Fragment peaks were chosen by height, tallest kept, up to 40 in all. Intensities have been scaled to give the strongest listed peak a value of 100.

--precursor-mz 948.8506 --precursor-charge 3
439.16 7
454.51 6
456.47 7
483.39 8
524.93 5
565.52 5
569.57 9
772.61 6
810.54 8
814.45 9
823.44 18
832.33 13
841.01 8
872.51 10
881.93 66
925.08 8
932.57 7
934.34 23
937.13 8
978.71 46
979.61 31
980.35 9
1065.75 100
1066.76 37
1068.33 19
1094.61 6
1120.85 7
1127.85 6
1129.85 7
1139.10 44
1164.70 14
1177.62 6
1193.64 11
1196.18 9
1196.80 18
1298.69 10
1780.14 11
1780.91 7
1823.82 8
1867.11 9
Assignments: y4 = 454.51; y7 +VQE = 810.54; y9 +PA = 978.71; y10 +S = 1065.75; y11 +V = 1164.70; b4 = 456.47; b5 +I = 569.57; b10 = 1127.85; b15(2+) = 841.01; b16 +V = 1780.14; b17 +S = 1867.11; b17(2+) = 934.34; b22(2+) = 1196.18; y5-H2O = 565.52; y21-H2O(2+) = 1129.85; b15-H2O(2+) = 832.33; b17-H2O(2+) = 925.08; y8 or b16-H2O(2+) = 881.93; y9 M+1 = 979.61; y10 M+1 = 1066.76
Leading candidate: QTILIPQVAYTYSTTVSPAVQEPPLK
ID confidence: fairly confident
Mods: none; Error: -0.7 ppm; Explained intensity: 65%; Bond coverage: 8 of 25; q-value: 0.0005; Taxon: Homo sapiens; Neutral mass: 2843.530 Da; Stretches of unproven order: Q1-L4, P6-Y10, T11-T15, P18-A19, V20-E22, P23-K26

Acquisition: Species of origin: Homo sapiens. Experimental condition: strain: CAL-51; material: cell lysate immunoprecipitate; health: breast carcinoma; treatment: control IgG; extract: SDS-PAGE gel band above 170 kDa. For digestion, trypsin was used. Which instrument? LTQ Orbitrap Elite. The fragment scans are low resolution (about ±0.5 m/z).